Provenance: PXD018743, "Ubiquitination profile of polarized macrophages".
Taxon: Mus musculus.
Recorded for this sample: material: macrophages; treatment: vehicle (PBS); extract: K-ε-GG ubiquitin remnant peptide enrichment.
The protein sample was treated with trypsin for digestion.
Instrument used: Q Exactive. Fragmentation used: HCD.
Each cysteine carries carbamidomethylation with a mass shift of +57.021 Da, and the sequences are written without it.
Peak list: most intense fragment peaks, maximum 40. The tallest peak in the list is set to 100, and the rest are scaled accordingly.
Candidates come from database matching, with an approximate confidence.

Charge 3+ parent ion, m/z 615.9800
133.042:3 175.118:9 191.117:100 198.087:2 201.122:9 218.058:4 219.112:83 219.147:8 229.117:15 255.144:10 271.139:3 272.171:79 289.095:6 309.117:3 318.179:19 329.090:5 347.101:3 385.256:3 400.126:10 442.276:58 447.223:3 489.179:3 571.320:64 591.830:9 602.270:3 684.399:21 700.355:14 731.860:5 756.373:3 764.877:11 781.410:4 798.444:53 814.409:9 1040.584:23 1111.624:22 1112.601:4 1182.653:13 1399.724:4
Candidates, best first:
#1 AFVEGCAAK(gg)NLEGIPR 99%
Chemical formula: C79H128N24O25S
Monoisotopic mass: 1844.9203 Da
Share of listed intensity explained: 94%
Backbone bonds with an ion: 13 of 15
Precursor neutral mass: 1844.918 Da
Order not shown by the fragments: A1-F2, G5-C6
Fragment assignments: a2 at 191.12; b2 at 219.11; y2 at 272.17; y5 at 571.32; y4 at 442.28; y7 at 798.44; y8 at 1040.58; y9 at 1111.62; y6 at 684.40; b3 at 318.18; int VE at 229.12; y12 2+ at 700.36; y10 at 1182.65; y13 2+ at 764.88; y2-NH3 at 255.14; int VE-CO at 201.12; y10 2+ at 591.83; y1 at 175.12; y14 2+ at 814.41; int GCA at 289.10; int EGC-H2O at 329.09; int GC at 218.06; y12 at 1399.72; y7-NH3 at 781.41; int EGC at 347.10; y13-NH3 2+ at 756.37; immonium C(cam) at 133.04; b4 at 447.22; y3 at 385.26